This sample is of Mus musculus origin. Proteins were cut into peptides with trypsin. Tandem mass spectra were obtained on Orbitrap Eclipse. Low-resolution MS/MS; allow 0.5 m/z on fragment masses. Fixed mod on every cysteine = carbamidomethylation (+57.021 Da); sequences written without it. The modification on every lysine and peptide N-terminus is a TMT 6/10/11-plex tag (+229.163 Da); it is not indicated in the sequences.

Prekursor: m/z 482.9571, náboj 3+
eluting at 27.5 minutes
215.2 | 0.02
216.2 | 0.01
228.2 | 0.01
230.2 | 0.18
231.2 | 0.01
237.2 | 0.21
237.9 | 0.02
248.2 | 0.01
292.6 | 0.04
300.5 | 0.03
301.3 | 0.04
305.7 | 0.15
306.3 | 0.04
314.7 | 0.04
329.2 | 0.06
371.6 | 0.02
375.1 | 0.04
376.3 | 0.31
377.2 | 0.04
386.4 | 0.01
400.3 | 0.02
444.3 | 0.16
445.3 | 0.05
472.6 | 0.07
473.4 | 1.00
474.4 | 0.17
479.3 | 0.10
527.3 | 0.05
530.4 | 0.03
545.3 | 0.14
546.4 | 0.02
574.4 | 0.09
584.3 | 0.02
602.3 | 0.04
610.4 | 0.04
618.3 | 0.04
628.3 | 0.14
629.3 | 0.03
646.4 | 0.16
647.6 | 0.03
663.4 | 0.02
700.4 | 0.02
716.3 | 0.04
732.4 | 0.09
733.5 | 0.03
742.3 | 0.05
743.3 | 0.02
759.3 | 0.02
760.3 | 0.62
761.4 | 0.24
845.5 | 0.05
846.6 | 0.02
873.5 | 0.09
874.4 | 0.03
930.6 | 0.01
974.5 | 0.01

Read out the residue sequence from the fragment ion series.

For the precursor at m/z 482.9571 in charge state 3+, the neutral mass is 1445.849 Da.

Start at 19.018 (water plus a proton) and follow the y series from the C-terminus:
y1 376.3: +357.3 = K(+229.16)
y2 473.4: +97.1 = P
y3 574.4: +101.0 = T
Gap between the last y ion and the whole peptide (MH+): 872.5 = a gap of unknown composition

With a proton (1.007) as the starting point, the b ladder from the N-terminus reads:
b1 329.2: +328.2 = V with the terminal +229.16
b2 444.3: +115.1 = D
b3 545.3: +101.0 = T
b4 646.4: +101.1 = T
b5 760.3: +113.9 = N
b6 873.5: +113.2 = L/I
b7 974.5: +101.0 = T
The whole peptide (MH+ - H2O) lies 454.3 above the last b ion, matching a gap that could be K(+229.16) + P

This spectrum was matched to VDTTNLTPK, which has a computed mass of 1445.850 Da. Caveat: nothing in these steps tells L from I.

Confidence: very strong, 99%
Fragment ions: 237.2 y2^2+ | 301.3 a1 | 314.7 b4-H2O^2+ | 329.2 b1 | 376.3 y1 | 377.2 y1 isotope | 444.3 b2 | 445.3 b2 isotope | 473.4 y2 | 474.4 y2 isotope | 545.3 b3 | 546.4 b3 isotope | 574.4 y3 | 628.3 b4-H2O | 629.3 b4-H2O isotope | 646.4 b4 | 647.6 b4 isotope | 732.4 a5 | 760.3 b5 | 761.4 b5 isotope | 873.5 b6 | 874.4 b6 isotope | 974.5 b7